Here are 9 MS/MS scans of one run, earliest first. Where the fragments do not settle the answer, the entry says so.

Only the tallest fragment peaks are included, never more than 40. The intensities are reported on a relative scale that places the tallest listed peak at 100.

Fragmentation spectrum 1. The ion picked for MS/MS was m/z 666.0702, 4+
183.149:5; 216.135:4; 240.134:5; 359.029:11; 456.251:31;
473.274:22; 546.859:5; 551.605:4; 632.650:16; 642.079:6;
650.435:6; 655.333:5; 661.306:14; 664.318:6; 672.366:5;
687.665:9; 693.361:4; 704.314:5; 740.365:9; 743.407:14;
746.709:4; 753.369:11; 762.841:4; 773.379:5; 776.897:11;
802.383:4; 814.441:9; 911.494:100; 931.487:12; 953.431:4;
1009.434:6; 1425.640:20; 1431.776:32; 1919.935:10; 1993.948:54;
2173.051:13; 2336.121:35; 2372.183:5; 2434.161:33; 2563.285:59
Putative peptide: KVYIAS(+79.97)PHSS(+79.97)PAHSKPAAAQPTGAK
Estimated confidence: very low
Close rivals: KVY(+79.97)IAS(+79.97)PHSSPAHSKPAAAQPTGAK - very low; KVY(+79.97)IASPHSS(+79.97)PAHSKPAAAQPTGAK - very low; KVYIAS(+79.97)PHS(+79.97)SPAHSKPAAAQPTGAK - very low
The doubt is over which residue is modified.
Interpreted peaks for the leading candidate:
473.27  y5+
672.37  y7+
743.41  y8+
814.44  y9+
911.49  y10+
456.25  y10++
1431.78  y15+
1919.94  y19+
655.33  y7-NH3+
2173.05  y22-H3PO4+
2336.12  y23-H3PO4+
216.14  internal SK
240.13  internal PAA

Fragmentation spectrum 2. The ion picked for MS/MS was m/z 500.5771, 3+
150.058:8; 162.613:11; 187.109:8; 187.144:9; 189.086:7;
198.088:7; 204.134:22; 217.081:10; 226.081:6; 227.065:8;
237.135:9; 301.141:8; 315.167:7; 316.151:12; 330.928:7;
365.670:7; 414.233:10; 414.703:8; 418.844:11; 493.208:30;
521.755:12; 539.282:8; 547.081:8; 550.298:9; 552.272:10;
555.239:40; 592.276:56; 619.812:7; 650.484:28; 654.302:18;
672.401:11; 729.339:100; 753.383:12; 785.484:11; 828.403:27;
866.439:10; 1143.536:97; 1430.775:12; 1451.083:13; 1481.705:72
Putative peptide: QDLTDVVHVC(+57.02)EGK
Estimated confidence: high
Close rivals: -
Mods: carbamidomethylation on C10
Precursor mass error: +0.6 ppm
Explained intensity: 65%
Backbone bonds with an ion: 7 of 12
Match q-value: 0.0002
Interpreted peaks:
204.13  y2+
493.21  y4+
592.28  y5+
729.34  y6+
828.40  y7+
414.70  y7++
521.76  y9++
1143.54  y10+
187.11  y2-NH3+
315.17  y3-H2O+
316.15  y3-NH3+
619.81  y11-H2O++
226.08  b2-H2O+
227.07  b2-NH3+
555.24  b5-H2O+
654.30  b6-H2O+
753.38  b7-H2O+
189.09  internal TD-CO
217.08  internal TD
237.14  internal VH

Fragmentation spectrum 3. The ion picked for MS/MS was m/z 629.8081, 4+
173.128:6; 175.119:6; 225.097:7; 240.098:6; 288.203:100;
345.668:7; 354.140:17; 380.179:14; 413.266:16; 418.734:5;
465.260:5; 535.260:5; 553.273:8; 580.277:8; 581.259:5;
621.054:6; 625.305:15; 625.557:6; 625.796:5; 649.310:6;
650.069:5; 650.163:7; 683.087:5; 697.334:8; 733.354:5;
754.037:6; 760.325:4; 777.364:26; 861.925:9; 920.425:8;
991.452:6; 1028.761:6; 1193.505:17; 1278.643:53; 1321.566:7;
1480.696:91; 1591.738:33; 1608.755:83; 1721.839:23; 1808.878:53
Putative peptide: QQNLSHSLQSDAYDRELQDLR
Estimated confidence: high
Close rivals: -
Mods: none
Precursor mass error: -0.7 ppm
Explained intensity: 79%
Backbone bonds with an ion: 11 of 20
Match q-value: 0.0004
Interpreted peaks:
175.12  y1+
288.20  y2+
465.26  y7++
1278.64  y10+
697.33  y11++
1480.70  y12+
1608.76  y13+
1721.84  y14+
1808.88  y15+
649.31  y16+++
754.04  y19+++
1591.74  y13-NH3+
240.10  b2-NH3+
354.14  b3-NH3+
553.27  b5-H2O+
345.67  b6-H2O++
777.36  b7-H2O+
625.31  precursor-H2O++++
625.56  precursor-NH3++++
225.10  internal SH

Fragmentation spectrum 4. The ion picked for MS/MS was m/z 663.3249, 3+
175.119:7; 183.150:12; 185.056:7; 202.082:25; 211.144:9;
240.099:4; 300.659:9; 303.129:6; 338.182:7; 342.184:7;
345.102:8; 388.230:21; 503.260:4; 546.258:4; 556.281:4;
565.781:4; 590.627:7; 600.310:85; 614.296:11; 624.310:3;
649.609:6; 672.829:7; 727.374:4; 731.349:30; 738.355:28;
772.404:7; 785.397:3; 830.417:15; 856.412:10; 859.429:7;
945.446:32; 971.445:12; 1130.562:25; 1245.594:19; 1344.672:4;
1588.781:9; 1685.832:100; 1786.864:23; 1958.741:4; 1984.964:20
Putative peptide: SNTPIMVDGKDVMPDVNR
Estimated confidence: high
Close rivals: -
Mods: none
Precursor mass error: +1.3 ppm
Explained intensity: 83%
Backbone bonds with an ion: 14 of 17
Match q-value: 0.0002
Interpreted peaks:
175.12  y1+
388.23  y3+
503.26  y4+
600.31  y5+
300.66  y5++
731.35  y6+
830.42  y7+
945.45  y8+
1130.56  y10+
565.78  y10++
1245.59  y11+
1344.67  y12+
672.83  y12++
738.36  y13++
1588.78  y14+
1685.83  y15+
1786.86  y16+
202.08  b2+
303.13  b3+
614.30  y11-H2O++
185.06  b2-NH3+
183.15  internal PI-CO
211.14  internal PI
342.18  internal PIM
556.28  internal PIMVD

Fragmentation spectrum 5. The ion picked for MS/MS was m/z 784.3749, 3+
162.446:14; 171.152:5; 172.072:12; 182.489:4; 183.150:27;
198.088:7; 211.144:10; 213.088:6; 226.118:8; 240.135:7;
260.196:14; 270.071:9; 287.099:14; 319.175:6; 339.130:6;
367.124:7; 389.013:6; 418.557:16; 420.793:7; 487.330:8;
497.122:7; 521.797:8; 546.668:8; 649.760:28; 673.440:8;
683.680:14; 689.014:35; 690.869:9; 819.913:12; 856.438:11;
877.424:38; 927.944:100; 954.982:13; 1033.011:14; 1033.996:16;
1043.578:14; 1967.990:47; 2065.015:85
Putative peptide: GNDPLTDEENNHDINSVAGVLK
Estimated confidence: fairly high
Close rivals: -
Mods: none
Precursor mass error: -0.4 ppm
Explained intensity: 68%
Backbone bonds with an ion: 9 of 21
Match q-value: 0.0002
Interpreted peaks:
260.20  y2+
487.33  y5+
690.87  y13++
819.91  y15++
877.42  y16++
927.94  y17++
1967.99  y18+
2065.02  y19+
1033.01  y19++
689.01  y19+++
172.07  b2+
287.10  b3+
270.07  b3-NH3+
367.12  b4-NH3+
183.15  internal PL-CO
211.14  internal PL
213.09  internal DP

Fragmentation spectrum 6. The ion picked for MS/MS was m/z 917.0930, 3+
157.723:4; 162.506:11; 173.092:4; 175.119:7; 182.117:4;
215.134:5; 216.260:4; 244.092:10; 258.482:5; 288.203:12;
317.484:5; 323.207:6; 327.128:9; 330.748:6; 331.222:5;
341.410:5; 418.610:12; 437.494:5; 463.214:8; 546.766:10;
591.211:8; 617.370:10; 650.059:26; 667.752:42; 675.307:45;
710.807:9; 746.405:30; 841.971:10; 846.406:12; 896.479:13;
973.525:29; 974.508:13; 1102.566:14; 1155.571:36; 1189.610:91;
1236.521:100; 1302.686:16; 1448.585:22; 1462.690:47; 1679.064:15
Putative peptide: GQRLES(+79.97)HSEDDLLSENLEVTELR
Estimated confidence: low
Close rivals: GQRLESHS(+79.97)EDDLLSENLEVTELR - very low
The doubt is over which residue is modified.
Interpreted peaks for the leading candidate:
175.12  y1+
288.20  y2+
617.37  y5+
746.41  y6+
973.53  y8+
1102.57  y9+
1189.61  y10+
1302.69  y11+
667.75  b11++
1155.57  y20-H3PO4++
1236.52  b11-H3PO4+
675.31  b12-H3PO4++
1462.69  b13-H3PO4+
244.09  internal EN

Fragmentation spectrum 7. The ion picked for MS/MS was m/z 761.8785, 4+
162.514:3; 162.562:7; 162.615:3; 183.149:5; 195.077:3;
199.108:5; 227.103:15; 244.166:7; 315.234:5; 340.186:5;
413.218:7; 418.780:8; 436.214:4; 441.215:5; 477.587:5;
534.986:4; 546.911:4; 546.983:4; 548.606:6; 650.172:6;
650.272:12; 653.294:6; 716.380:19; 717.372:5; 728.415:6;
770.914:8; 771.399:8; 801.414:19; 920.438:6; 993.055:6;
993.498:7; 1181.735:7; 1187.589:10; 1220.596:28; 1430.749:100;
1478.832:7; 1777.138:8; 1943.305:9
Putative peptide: QFSIET(+79.97)LPELFTQPLGYGQSPHLHPK
Estimated confidence: very low
Close rivals: QFS(+79.97)IETLPELFTQPLGYGQSPHLHPK - very low
The doubt is over which residue is modified.
Interpreted peaks for the leading candidate:
244.17  y2+
728.42  y6+
1220.60  y11+
1430.75  y13+
477.59  y13+++
770.91  y14-H2O++
771.40  y14-NH3++
801.41  b7-H3PO4+
199.11  internal PE-CO
227.10  internal PE
340.19  internal LPE

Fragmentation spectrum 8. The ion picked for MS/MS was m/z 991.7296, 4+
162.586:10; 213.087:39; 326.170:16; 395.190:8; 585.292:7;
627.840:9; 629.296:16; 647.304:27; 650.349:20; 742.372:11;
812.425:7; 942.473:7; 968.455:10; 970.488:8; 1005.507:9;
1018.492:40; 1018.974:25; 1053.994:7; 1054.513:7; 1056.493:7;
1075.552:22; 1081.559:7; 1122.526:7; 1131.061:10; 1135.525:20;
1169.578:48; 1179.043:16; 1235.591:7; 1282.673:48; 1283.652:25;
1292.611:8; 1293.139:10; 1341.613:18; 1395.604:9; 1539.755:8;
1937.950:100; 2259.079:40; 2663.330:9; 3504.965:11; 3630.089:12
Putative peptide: IAEQVGVDKNDIPDISYAPTSILESLEAHMNS(+79.97)LEGK
Estimated confidence: medium
Close rivals: IAEQVGVDKNDIPDISYAPTSILES(+79.97)LEAHMNSLEGK - very low
The doubt is over which residue is modified.
Interpreted peaks for the leading candidate:
1395.60  y12+
1018.49  y18++
1053.99  y19++
1135.53  y20++
1179.04  y21++
1235.59  y22++
1341.61  y24++
812.43  b8+
1169.58  b11+
585.29  b11++
1282.67  b12+
968.46  y9-H3PO4+
1539.76  y14-H3PO4+
1937.95  y18-H3PO4+
2259.08  y21-H3PO4+
1292.61  y24-H3PO4++
213.09  internal PD
326.17  internal DIP
647.30  internal PDISYA

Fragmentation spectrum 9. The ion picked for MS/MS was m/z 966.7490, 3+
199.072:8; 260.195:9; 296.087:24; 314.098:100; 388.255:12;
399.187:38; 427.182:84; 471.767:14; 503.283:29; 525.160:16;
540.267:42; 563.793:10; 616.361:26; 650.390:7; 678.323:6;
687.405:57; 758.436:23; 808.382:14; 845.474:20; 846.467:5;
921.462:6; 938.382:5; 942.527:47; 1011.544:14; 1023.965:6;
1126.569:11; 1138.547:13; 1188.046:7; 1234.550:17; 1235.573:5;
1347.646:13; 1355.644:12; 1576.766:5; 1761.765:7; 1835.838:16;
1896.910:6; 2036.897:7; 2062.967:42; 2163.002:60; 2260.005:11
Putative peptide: (+42.01)-SS(+79.97)DLLVDLHDDLGGDDS(+79.97)PSAALDQLK
Estimated confidence: low
Close rivals: (+42.01)-S(+79.97)SDLLVDLHDDLGGDDS(+79.97)PSAALDQLK - very low
The doubt is over which residue is modified.
Interpreted peaks for the leading candidate:
260.20  y2+
388.26  y3+
503.28  y4+
616.36  y5+
687.41  y6+
758.44  y7+
845.47  y8+
942.53  y9+
471.77  y9++
1023.97  y19++
525.16  b4+
1011.54  y10-H3PO4+
1126.57  y11-H3PO4+
563.79  y11-H3PO4++
1355.64  y14-H3PO4+
678.32  y14-H3PO4++
1835.84  y18-H3PO4+
2163.00  y21-H3PO4+
1138.55  y22-H3PO4++
1235.57  y23-NH3++
199.07  b2-H3PO4+
314.10  b3-H3PO4+
427.18  b4-H3PO4+
540.27  b5-H3PO4+
1234.55  b11-H3PO4+
1347.65  b12-H3PO4+

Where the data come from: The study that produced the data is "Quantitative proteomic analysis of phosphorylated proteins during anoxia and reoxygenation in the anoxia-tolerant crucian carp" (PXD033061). The sample under study is from Carassius carassius. Brain tissue lysed, acetone-precipitated, reduced, alkylated and trypsin-digested; phosphopeptides enriched on TiO2; nano-LC C18 50 cm, 180 min gradient; Q Exactive data-dependent top-10 HCD, label-free quantitation. Digest: trypsin. Note that the instrument was Q Exactive.